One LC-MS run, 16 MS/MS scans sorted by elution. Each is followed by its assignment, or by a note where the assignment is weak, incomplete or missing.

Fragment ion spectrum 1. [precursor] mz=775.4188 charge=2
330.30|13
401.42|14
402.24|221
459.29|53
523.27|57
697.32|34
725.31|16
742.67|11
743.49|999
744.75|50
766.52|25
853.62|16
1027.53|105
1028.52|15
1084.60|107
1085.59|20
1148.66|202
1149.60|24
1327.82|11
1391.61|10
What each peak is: b2 = 402.24 | y2 = 523.27 | b5 = 697.32 | y4 = 725.31 | parent-H2O++ = 766.52 | b8 = 1027.53 | b8 isotope = 1028.52 | y8 = 1148.66 | y8 isotope = 1149.60
Assignment: (tmt)-GDPVVQSDM(ox)K(tmt) [very likely]
Matched intensity: 35%
Backbone bonds with an ion: 4 of 9

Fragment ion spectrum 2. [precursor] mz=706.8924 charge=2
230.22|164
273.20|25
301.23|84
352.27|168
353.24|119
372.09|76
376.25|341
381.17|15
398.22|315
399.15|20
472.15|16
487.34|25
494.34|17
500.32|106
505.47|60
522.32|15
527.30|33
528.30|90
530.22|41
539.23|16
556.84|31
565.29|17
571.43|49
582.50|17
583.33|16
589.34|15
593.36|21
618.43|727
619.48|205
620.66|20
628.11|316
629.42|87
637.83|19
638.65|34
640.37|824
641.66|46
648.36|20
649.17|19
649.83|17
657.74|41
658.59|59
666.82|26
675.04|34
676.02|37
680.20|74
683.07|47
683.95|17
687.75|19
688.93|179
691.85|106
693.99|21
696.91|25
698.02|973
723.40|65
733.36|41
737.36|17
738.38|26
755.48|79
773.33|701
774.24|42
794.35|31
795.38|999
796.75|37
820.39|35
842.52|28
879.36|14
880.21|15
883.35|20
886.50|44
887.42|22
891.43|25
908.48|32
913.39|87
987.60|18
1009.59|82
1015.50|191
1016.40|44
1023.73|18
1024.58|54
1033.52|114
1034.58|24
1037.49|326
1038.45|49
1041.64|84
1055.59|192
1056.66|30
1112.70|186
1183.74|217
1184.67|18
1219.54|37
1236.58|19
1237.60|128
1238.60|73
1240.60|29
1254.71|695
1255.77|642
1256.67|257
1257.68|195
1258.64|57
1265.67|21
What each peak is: a1 = 273.20 | b1 = 301.23 | y1 = 376.25 | y2-H2O = 487.34 | b3 = 500.32 | y2 = 505.47 | y8++ = 556.84 | b4 = 571.43 | y3 = 618.43 | y3 isotope = 619.48 | b5-H2O = 640.37 | parent-H2O++ = 698.02 | y4-NH3 = 738.38 | y4 = 755.48 | b6 = 795.38 | y5 = 842.52 | b7-NH3 = 891.43 | b7 = 908.48 | y6 = 913.39 | y7-NH3 = 1024.58 | b8 = 1037.49 | b8 isotope = 1038.45 | y7 = 1041.64 | y8 = 1112.70
Assignment: (tmt)-AAQASDLEK(tmt) and a sodium ion in place of a proton (+21.982 Da), position not fixed by the fragments [very likely]

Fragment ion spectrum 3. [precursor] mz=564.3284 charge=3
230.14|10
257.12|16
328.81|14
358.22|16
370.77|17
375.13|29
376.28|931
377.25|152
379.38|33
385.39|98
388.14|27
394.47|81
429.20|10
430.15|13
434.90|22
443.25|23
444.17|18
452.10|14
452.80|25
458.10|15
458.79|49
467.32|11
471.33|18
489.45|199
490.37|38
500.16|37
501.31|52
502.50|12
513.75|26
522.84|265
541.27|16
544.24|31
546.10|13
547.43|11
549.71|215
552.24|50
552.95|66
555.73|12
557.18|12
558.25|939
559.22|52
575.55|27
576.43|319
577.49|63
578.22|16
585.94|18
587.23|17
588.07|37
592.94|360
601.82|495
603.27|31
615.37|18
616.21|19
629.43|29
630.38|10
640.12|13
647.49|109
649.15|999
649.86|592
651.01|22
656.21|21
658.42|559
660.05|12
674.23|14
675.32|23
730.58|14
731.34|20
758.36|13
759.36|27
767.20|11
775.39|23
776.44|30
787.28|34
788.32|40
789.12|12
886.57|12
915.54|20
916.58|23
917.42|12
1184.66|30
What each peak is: y1 = 376.28 | y1 isotope = 377.25 | b6-H2O++ = 385.39 | b6++ = 394.47 | y6++ = 452.80 | b7++ = 458.79 | y2 = 489.45 | y2 isotope = 490.37 | b8++ = 522.84 | b9-H2O++ or b9-NH3++ = 549.71 | y8++ = 552.95 | b9++ = 558.25 | y3 = 576.43 | y3 isotope = 577.49 | b10-H2O++ = 592.94 | b10++ = 601.82 | y4-H2O = 629.43 | y4-H2O isotope = 630.38 | y4 = 647.49 | b11++ = 658.42 | y5 = 775.39 | b7 = 916.58 | b7 isotope = 917.42 | b10-H2O = 1184.66
Assignment: (tmt)-QAASSLQ(deam)QASLK(tmt) [toss-up]; (tmt)-Q(deam)AASSLQQASLK(tmt) [long shot]; (tmt)-QAASSLQQ(deam)ASLK(tmt) [long shot]
Positional isomers that this scan does not fully resolve.

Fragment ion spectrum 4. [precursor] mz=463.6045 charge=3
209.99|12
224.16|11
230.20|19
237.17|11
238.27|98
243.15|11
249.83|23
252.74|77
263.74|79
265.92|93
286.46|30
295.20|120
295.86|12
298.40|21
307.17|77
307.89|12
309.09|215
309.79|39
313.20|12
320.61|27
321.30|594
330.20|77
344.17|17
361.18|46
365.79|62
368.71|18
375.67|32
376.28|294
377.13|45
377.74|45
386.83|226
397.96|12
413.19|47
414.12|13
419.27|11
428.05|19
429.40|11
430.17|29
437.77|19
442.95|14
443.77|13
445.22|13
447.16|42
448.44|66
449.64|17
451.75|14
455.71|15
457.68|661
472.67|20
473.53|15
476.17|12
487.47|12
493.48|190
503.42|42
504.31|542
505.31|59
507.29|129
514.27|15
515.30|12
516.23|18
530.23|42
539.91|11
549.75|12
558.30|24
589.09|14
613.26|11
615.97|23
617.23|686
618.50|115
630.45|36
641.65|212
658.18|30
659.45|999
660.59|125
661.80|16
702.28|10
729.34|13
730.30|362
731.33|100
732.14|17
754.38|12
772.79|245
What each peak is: y3++ = 265.92 | y4-H2O++ = 321.30 | y4++ = 330.20 | b4++ = 365.79 | y1 = 376.28 | y1 isotope = 377.13 | y5++ = 386.83 | parent-H2O+++ = 457.68 | b2 = 504.31 | b2 isotope = 505.31 | b7++ = 507.29 | y3 = 530.23 | b3 = 617.23 | y4 = 659.45 | y4 isotope = 660.59 | b4 = 730.30 | b4 isotope = 731.33
Assignment: (tmt)-NC(cam)LLET(-h2o)AK(tmt) [very likely]
Matched intensity: 67%
Backbone bonds with an ion: 5 of 7

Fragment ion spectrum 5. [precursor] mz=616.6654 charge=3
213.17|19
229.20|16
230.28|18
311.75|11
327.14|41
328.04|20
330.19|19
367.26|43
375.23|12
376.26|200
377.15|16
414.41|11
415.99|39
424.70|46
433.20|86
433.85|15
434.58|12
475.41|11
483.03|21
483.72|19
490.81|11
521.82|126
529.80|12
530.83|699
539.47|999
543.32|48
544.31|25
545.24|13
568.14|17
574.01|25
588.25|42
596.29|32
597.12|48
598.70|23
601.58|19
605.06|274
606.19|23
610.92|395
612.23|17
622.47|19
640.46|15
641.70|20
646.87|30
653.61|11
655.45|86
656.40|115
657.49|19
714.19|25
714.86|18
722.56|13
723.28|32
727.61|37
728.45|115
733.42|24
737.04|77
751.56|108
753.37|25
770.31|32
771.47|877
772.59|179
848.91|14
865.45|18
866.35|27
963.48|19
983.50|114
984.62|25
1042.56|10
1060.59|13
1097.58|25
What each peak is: y1 = 376.26 | y1 isotope = 377.15 | y5++ = 433.20 | y7++ or y2 = 539.47 | b3 = 543.32 | b9++ = 605.06 | parent-H2O+++ = 610.92 | b10++ = 655.45 | b4 = 656.40 | b4 isotope = 657.49 | y4-H2O = 733.42 | b11++ = 737.04 | y4 = 751.56 | b5-H2O = 753.37 | b5 = 771.47 | b5 isotope = 772.59 | b7 = 983.50 | b7 isotope = 984.62 | b8 = 1097.58
Assignment: (tmt)-ALELDPDNE(-h2o)TYK(tmt) [likely]; (tmt)-ALELDPDNET(-h2o)YK(tmt) [long shot]
Positional isomers that this scan does not fully resolve.

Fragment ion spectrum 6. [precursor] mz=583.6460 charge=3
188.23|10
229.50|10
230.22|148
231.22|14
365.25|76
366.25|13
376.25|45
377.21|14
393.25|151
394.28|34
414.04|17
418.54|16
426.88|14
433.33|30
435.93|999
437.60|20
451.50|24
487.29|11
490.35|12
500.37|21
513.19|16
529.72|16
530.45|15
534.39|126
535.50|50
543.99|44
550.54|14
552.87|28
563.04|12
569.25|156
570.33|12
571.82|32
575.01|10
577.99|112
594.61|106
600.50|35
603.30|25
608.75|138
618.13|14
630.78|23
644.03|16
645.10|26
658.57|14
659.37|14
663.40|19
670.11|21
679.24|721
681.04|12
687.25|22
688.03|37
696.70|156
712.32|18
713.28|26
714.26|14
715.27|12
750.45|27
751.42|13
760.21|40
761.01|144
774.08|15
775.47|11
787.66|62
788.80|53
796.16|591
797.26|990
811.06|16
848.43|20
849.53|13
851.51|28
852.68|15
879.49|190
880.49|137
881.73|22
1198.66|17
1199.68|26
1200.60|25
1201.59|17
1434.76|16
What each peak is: a1 = 365.25 | y1 = 376.25 | y1 isotope = 377.21 | b1 = 393.25 | b1 isotope = 394.28 | y2 = 433.33 | b5++ = 451.50 | y7++ = 500.37 | y3 = 534.39 | y3 isotope = 535.50 | b7++ = 543.99 | parent-H2O+++ = 577.99 | b3 = 603.30 | b8++ = 608.75 | y10++ = 679.24 | b10++ = 687.25 | b4 = 750.45 | b4 isotope = 751.42 | y6 = 848.43 | y6 isotope = 849.53
Assignment: (tmt)-YPLFEGQETGK(tmt) plus a sodium ion in place of a proton (+21.982 Da), site not determined [very likely]

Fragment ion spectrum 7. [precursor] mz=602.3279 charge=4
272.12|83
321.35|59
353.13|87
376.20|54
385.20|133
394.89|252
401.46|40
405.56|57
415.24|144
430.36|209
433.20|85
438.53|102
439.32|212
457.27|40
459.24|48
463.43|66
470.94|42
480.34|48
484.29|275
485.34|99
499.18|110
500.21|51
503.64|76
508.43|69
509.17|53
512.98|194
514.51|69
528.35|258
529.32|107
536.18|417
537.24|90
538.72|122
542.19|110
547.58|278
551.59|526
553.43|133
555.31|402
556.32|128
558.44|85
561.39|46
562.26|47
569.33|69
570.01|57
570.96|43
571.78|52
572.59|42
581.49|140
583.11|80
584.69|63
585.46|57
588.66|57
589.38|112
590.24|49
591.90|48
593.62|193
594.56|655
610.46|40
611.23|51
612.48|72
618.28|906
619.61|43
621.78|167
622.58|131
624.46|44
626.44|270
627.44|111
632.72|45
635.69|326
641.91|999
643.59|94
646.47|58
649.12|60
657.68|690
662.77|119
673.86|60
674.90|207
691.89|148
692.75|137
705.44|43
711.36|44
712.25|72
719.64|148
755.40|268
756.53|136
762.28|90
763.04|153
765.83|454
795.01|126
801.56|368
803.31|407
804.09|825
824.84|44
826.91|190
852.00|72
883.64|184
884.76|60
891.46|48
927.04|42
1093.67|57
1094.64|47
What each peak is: no assignments
Assignment: no reliable match

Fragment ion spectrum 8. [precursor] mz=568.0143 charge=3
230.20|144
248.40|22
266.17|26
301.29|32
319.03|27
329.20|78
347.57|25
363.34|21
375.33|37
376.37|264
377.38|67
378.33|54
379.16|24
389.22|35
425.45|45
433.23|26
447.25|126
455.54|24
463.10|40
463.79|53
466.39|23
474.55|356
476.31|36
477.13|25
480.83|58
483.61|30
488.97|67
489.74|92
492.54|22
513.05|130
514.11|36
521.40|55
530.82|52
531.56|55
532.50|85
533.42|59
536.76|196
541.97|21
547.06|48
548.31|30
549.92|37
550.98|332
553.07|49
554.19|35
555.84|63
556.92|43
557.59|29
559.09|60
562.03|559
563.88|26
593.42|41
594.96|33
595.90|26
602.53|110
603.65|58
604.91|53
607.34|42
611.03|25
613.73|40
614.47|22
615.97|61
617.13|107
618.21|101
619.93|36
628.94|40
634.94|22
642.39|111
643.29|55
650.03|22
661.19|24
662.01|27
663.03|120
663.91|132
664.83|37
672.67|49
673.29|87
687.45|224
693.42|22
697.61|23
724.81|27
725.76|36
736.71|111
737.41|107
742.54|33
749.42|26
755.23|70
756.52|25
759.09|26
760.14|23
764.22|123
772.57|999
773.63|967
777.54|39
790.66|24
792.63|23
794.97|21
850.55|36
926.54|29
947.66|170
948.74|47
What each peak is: a1 = 301.29 | y1 = 376.37 | y6++ = 474.55 | b8++ = 550.98 | parent-H2O+++ = 562.03 | y3 = 602.53 | y3 isotope = 603.65 | b4 = 642.39 | b4 isotope = 643.29 | b10++ = 663.91 | y10++ = 687.45 | y5 = 850.55 | y6 = 947.66 | y6 isotope = 948.74
Assignment: (tmt)-VANQIPPEILK(tmt) with a sodium ion in place of a proton (+21.982 Da) (unlocalised) [very likely]

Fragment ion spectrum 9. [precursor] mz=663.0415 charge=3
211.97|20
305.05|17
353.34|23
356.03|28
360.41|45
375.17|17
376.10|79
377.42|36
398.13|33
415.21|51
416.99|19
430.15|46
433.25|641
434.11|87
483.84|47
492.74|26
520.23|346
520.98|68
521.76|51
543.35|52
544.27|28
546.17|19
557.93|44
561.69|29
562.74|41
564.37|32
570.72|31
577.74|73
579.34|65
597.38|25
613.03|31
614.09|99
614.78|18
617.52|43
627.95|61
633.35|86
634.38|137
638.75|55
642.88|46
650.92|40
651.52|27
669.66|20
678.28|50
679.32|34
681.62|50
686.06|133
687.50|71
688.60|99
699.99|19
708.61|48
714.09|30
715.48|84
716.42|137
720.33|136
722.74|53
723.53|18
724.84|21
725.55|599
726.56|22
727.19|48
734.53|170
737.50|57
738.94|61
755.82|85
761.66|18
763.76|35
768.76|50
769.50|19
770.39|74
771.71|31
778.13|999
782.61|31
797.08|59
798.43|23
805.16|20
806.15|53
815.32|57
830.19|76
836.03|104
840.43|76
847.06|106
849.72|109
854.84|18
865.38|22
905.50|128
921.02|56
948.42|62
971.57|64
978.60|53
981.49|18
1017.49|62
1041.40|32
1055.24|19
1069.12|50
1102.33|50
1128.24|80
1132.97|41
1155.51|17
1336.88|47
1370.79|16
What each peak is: y1 = 376.10 | y2-H2O = 415.21 | b4 = 430.15 | y2 = 433.25 | y2 isotope = 434.11 | y3 = 520.23 | b5 = 543.35 | y9++ = 579.34 | b6 = 614.09 | y4 = 633.35 | b12++ = 634.38 | b7 = 715.48 | y5 = 720.33 | b14-H2O++ = 725.55 | b14++ = 734.53 | b15++ = 778.13 | b8 = 830.19 | y16-NH3++ or y16-H2O++ = 905.50 | b10 = 1041.40
Assignment: C(cam)VVALATDPNILSLSGK(tmt) [near certain]
Matched intensity: 52%
Backbone bonds with an ion: 11 of 16

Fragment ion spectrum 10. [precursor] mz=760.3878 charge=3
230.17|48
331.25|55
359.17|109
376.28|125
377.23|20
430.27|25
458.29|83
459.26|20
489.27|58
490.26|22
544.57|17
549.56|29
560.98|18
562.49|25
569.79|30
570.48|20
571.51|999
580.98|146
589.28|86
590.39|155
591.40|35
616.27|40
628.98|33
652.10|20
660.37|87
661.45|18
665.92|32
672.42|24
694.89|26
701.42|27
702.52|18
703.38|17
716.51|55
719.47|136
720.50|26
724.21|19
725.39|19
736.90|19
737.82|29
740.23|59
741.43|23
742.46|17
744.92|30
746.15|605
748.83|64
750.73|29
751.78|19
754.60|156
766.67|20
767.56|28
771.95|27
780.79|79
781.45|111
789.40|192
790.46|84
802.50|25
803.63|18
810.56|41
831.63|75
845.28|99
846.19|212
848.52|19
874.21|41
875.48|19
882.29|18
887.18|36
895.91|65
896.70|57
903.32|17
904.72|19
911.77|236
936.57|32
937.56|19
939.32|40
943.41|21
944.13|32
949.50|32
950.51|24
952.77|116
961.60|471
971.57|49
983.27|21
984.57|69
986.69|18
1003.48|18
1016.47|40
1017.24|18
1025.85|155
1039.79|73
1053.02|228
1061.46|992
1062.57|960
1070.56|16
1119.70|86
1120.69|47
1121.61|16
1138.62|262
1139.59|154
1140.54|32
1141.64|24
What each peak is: no assignments
Assignment: unknown

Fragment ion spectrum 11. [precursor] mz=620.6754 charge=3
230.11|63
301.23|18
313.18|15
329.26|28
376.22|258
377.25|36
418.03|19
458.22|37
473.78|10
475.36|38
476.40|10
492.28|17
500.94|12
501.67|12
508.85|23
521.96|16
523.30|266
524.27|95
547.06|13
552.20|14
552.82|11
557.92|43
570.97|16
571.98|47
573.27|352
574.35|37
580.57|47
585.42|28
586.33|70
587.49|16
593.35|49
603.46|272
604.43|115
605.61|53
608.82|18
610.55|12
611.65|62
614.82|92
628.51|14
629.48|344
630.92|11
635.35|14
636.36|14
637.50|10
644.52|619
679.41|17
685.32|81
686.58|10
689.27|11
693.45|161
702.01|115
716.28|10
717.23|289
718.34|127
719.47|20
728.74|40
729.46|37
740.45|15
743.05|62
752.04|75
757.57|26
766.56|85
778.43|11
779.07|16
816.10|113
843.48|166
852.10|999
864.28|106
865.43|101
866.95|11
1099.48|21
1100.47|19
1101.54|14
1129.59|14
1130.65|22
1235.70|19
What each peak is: b1 = 329.26 | y1 = 376.22 | y1 isotope = 377.25 | b2 = 458.22 | y2 = 475.36 | y2 isotope = 476.40 | y6++ = 508.85 | b3 = 573.27 | b3 isotope = 574.35 | y3-H2O = 585.42 | y3-NH3 = 586.33 | y3-NH3 isotope = 587.49 | y3 = 603.46 | y3 isotope = 604.43 | parent-H2O+++ = 614.82 | b9++ = 629.48 | y9++ = 644.52 | y10++ = 702.01 | a5 = 729.46 | b11++ = 743.05 | y11++ = 766.56
Assignment: (tmt)-VEDALSYLDQVK(tmt) plus a sodium ion in place of a proton (+21.982 Da), site not determined [very likely]

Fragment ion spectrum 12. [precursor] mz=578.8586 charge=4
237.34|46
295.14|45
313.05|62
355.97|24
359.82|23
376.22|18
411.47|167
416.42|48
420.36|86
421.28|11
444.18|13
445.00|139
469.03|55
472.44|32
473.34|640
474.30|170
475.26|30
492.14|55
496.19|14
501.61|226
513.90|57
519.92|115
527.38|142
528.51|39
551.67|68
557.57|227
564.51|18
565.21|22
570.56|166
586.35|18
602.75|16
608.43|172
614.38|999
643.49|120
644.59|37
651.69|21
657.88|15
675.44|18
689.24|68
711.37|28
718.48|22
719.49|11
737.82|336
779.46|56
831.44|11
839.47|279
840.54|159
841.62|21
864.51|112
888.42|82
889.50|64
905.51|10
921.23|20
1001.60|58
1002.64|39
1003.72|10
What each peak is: y2++ = 237.34 | b6++ = 420.36 | y2 = 473.34 | y2 isotope = 474.30 | b3 = 527.38 | b3 isotope = 528.51 | y4 = 643.49 | y4 isotope = 644.59 | y12++ = 689.24 | b5 = 711.37 | y13++ = 737.82 | b6 = 839.47 | b6 isotope = 840.54
Assignment: (tmt)-ALLPSQPPPAAVNALGLPK(tmt) [very likely]
Matched intensity: 39%
Backbone bonds with an ion: 6 of 18

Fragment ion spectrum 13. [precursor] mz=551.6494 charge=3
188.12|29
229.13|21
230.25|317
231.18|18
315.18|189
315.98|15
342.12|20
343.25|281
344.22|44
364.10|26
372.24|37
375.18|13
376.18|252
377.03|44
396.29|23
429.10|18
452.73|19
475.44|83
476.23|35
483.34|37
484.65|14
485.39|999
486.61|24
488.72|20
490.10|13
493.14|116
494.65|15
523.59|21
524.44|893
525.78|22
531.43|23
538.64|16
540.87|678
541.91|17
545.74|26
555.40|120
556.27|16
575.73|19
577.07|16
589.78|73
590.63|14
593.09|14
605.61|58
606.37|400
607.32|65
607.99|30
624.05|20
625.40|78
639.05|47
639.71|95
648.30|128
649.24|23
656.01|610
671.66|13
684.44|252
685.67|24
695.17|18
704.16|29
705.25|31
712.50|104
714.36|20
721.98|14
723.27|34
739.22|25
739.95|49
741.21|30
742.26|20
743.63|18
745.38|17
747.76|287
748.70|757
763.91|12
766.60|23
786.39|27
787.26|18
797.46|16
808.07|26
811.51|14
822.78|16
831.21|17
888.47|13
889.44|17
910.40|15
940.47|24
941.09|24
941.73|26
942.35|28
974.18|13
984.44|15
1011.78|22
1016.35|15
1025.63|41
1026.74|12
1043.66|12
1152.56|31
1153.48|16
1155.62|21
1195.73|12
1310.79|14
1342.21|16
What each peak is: a1 = 315.18 | b1 = 343.25 | y4++ = 372.24 | y1 = 376.18 | y1 isotope = 377.03 | y2 = 475.44 | y6++ = 485.39 | b7++ = 524.44 | y7-H2O++ = 540.87 | b3 = 555.40 | b3 isotope = 556.27 | b8++ = 589.78 | y3 = 606.37 | b9++ = 639.71 | y9++ = 656.01 | b4 = 684.44 | b5 = 797.46
Assignment: (tmt)-IPDEIIDMVK(tmt) with a sodium ion in place of a proton (+21.982 Da) (unlocalised) [very likely]

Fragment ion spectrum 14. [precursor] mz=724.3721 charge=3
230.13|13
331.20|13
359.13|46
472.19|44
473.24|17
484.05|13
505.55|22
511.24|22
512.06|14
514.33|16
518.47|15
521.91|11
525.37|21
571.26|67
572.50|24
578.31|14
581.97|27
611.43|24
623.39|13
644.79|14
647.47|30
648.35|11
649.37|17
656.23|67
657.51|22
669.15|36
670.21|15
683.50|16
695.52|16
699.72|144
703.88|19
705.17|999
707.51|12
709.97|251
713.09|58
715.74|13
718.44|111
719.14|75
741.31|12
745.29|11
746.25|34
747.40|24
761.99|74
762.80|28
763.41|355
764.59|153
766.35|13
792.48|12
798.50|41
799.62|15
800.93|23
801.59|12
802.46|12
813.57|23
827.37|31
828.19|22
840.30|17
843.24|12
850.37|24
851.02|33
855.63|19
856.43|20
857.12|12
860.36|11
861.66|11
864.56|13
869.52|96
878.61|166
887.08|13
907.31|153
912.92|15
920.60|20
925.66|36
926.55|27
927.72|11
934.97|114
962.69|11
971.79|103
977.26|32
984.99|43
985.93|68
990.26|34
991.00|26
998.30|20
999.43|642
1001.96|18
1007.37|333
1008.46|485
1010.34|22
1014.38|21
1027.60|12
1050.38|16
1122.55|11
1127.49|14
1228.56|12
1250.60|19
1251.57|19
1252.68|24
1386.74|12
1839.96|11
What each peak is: no assignments
Assignment: no confident match

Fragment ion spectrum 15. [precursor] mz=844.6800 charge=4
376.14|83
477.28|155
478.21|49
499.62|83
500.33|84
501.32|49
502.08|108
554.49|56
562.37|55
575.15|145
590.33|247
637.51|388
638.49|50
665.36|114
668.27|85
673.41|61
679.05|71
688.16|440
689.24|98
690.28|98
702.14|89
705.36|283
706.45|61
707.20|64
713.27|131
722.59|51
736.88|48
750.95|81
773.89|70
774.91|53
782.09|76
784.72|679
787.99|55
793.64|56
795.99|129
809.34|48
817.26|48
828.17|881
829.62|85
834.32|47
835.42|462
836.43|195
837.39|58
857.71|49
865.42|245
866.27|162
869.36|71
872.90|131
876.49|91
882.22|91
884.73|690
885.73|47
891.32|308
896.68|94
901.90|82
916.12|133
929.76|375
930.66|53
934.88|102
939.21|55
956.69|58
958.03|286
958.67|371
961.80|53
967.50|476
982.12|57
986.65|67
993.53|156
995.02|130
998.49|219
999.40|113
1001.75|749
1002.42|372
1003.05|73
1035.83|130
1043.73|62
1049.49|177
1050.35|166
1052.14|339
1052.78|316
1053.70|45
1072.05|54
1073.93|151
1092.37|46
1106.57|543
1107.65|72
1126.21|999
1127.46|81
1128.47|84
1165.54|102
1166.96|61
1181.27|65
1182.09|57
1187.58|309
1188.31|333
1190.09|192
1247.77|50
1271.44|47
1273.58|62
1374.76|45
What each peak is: no assignments
Assignment: no reliable match

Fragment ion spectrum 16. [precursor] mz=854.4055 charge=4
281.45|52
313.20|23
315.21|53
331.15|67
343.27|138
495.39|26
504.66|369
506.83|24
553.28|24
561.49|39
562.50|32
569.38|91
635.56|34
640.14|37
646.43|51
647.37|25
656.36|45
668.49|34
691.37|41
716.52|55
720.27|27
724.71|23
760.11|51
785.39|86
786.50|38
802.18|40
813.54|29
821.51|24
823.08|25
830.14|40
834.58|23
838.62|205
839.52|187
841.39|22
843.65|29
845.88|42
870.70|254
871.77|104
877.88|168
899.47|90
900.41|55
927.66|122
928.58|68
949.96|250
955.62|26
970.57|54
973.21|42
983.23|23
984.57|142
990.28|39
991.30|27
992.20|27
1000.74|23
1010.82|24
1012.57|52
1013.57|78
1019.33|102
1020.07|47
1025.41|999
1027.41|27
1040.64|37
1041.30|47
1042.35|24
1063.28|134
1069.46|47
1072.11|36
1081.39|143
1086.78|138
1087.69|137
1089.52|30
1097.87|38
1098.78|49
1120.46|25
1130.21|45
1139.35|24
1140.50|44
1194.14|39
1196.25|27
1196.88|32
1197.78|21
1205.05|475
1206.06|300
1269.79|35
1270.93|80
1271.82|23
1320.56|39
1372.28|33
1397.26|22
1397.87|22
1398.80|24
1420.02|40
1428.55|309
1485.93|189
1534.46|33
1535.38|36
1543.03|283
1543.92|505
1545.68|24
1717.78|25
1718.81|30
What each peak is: y2-H2O = 313.20 | a1 = 315.21 | y2 = 331.15 | b1 = 343.27 | y8++ = 504.66 | b3 = 569.38 | b4 = 656.36 | b5 = 785.39 | b5 isotope = 786.50 | y15++ = 838.62 | b12++ = 870.70 | y22+++ = 877.88 | b6 = 899.47 | b6 isotope = 900.41 | b13++ = 927.66 | b7 = 1012.57 | b15++ = 1040.64 | b8 = 1140.50 | b19++ = 1205.05 | b9 = 1269.79 | b10-H2O = 1398.80 | b25++ = 1543.03
Assignment: (tmt)-LPESENLQEFWDNLIGGVDMVTDDDRR, carrying a sodium ion in place of a proton (+21.982 Da) at an undetermined site [very likely]

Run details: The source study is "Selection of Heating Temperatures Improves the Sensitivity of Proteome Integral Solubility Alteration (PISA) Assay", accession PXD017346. Taxonomy: Homo sapiens. Conditions of this sample: material: cell line lysate. Digestion: trypsin. The fragmentation method was CID, and the measurements were made on Orbitrap Fusion. MS2 resolution: low (0.5 m/z tolerance).